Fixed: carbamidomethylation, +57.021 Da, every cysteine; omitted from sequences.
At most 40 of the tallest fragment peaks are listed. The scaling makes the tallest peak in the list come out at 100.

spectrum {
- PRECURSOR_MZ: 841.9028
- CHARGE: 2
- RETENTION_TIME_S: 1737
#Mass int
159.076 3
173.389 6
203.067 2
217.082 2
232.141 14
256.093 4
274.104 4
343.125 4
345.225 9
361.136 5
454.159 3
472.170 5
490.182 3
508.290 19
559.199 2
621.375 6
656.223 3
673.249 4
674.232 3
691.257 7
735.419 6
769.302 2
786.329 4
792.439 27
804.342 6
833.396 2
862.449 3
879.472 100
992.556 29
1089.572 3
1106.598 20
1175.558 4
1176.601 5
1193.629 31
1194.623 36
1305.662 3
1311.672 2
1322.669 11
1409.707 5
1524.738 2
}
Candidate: ASDSQ(+0.98)SNISGNIYLGR
Estimated confidence: 0.99
Chemical formula: C69H111N21O28
Explained intensity: 94%
Bond coverage: 13 of 15
Residues whose order the peaks leave open: A1-S2, G15-R16
Ion assignments: 879.47 = y8, 1194.62 = y11 M+1, 1193.63 = y11, 992.56 = y9, 792.44 = y7, 1106.60 = y10, 508.29 = y4, 232.14 = y2, 1322.67 = y12, 345.23 = y3, 691.26 = b7, 804.34 = b8, 735.42 = y6, 621.38 = y5, 361.14 = b4, 1176.60 = y11-NH3, 1409.71 = y13, 472.17 = b5-H2O, 673.25 = b7-H2O, 274.10 = b3, 343.13 = b4-H2O, 256.09 = b3-H2O, 786.33 = b8-H2O, 674.23 = b7-NH3, 490.18 = b5, 862.45 = y8-NH3, 159.08 = b2, 1089.57 = y10-NH3, 203.07 = int SD, 559.20 = b6-H2O, 217.08 = int SQ(+0.98), 833.40 = parent-NH3²⁺, 1524.74 = y14

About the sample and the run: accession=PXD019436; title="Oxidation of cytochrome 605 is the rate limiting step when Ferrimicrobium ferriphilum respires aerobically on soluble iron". Organism: Ferrimicrobium acidiphilum DSM 19497. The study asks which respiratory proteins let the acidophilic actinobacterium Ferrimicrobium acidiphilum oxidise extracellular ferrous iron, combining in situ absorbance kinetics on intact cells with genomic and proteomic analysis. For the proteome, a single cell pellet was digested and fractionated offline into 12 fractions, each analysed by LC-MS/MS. Experimental condition: run type: fraction series; strain: DSM 19497; material: cells; fraction: basic reverse phase fraction 07. The protease used was trypsin. Instrument: Orbitrap Fusion; fragmentation: HCD.